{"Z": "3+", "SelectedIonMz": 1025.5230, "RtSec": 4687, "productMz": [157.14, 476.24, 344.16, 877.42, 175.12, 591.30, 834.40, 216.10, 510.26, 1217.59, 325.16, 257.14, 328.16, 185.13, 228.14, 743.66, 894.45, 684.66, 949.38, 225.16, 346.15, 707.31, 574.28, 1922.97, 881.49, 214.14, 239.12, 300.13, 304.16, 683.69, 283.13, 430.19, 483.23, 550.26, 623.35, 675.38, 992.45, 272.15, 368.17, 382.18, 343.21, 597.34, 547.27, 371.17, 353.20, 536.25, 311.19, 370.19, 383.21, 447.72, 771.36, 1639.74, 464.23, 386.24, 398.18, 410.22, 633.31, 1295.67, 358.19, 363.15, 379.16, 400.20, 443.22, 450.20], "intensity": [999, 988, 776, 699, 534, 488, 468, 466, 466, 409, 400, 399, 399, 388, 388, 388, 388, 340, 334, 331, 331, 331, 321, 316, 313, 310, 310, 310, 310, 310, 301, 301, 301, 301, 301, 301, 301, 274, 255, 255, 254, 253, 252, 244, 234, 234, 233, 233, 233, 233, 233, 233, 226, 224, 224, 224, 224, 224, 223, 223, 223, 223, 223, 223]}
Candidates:
* AISQQINAGLGVGPLNNAAYLDFRDATER, probability 90%
Mods: none | Monoisotopic mass: 3073.5581 Da | Mass error: -3.6 ppm | Matched intensity: 31% | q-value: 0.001 | Protein match: Succinate dehydrogenase/fumarate reductase, flavoprotein subunits (Cgl0371, Q8NTD6) | Observed mass: 3073.547 Da | Residues whose order the peaks leave open: A1-S3, Q4-I6, N7-V12, G13-N16, N17-D22, F23-D25, A26-T27
Ion assignments:
157.14	a2
476.24	y4
877.42	y7-NH3
175.12	y1
510.26	b5-H2O
1217.59	y23²⁺
894.45	y7
1922.97	y17
304.16	y2
623.35	b6-H2O
992.45	y8-NH3
272.15	b3
371.17	int(NNAA)
447.72	y7²⁺
771.36	y13²⁺

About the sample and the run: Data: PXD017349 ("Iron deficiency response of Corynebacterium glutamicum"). The analysed material came from Corynebacterium glutamicum ATCC 13032. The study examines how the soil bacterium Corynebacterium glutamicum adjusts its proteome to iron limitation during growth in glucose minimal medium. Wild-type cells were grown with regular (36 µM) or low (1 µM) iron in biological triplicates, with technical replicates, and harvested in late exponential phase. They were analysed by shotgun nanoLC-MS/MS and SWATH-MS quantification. The sample: strain: ATCC 13032; genotype: wild type; material: cells; medium: glucose minimal medium; time: late exponential phase; treatment: regular iron; dose: 36 µM iron. enzyme=trypsin. Tandem mass spectra were obtained on TripleTOF 6600.